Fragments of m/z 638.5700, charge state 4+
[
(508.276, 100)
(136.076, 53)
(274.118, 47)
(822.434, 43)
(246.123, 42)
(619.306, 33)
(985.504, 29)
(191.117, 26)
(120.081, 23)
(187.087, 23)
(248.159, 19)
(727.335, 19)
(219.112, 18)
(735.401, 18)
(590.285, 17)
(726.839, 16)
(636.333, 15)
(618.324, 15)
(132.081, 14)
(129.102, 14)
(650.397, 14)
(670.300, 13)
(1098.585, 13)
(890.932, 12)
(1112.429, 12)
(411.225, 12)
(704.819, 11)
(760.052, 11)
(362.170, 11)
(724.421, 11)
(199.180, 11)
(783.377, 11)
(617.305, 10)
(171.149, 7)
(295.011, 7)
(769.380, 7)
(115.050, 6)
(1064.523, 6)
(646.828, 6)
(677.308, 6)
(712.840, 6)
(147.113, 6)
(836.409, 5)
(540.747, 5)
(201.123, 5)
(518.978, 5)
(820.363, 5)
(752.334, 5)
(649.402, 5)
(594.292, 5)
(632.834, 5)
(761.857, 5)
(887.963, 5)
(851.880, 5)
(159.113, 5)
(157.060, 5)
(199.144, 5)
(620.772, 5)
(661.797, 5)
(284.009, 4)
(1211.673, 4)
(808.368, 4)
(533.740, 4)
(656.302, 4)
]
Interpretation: SWVEHQDDDKVLIYSVQPYTK via the M+1 peak
Reliability: highly likely, 90%
Mods: none
Intensity explained: 62%
Cleavages seen: 13 of 20
Neutral mass: 2550.251 Da (M+1 peak)
Fragment annotation:
[
(508.276, 100) "y4"
(136.076, 53) "immonium Y"
(274.118, 47) "b2"
(822.434, 43) "y7"
(246.123, 42) "a2"
(619.306, 33) "y5-NH3"
(985.504, 29) "y8"
(191.117, 26) "n/a"
(120.081, 23) "n/a"
(187.087, 23) "n/a"
(248.159, 19) "y2"
(727.335, 19) "b12^2 M+1"
(219.112, 18) "n/a"
(735.401, 18) "y6"
(590.285, 17) "n/a"
(726.839, 16) "b12^2"
(636.333, 15) "y5"
(618.324, 15) "y5-H2O"
(132.081, 14) "n/a"
(129.102, 14) "y1-H2O"
(650.397, 14) "n/a"
(670.300, 13) "b11^2"
(1098.585, 13) "y9"
(890.932, 12) "n/a"
(1112.429, 12) "b9"
(411.225, 12) "y3"
(704.819, 11) "n/a"
(760.052, 11) "n/a"
(362.170, 11) "PYT internal"
(724.421, 11) "n/a"
(199.180, 11) "n/a"
(783.377, 11) "b13^2"
(617.305, 10) "n/a"
(171.149, 7) "n/a"
(295.011, 7) "n/a"
(769.380, 7) "n/a"
(115.050, 6) "n/a"
(1064.523, 6) "n/a"
(646.828, 6) "n/a"
(677.308, 6) "n/a"
(712.840, 6) "n/a"
(147.113, 6) "y1"
(836.409, 5) "n/a"
(540.747, 5) "n/a"
(201.123, 5) "n/a"
(518.978, 5) "n/a"
(820.363, 5) "n/a"
(752.334, 5) "n/a"
(649.402, 5) "n/a"
(594.292, 5) "n/a"
(632.834, 5) "n/a"
(761.857, 5) "n/a"
(887.963, 5) "n/a"
(851.880, 5) "n/a"
(159.113, 5) "n/a"
(157.060, 5) "n/a"
(199.144, 5) "n/a"
(620.772, 5) "b10^2"
(661.797, 5) "b11-NH3^2"
(284.009, 4) "n/a"
(1211.673, 4) "y10"
(808.368, 4) "n/a"
(533.740, 4) "n/a"
(656.302, 4) "n/a"
]

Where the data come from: Species of origin: Homo sapiens. Ion dissociation was performed by HCD.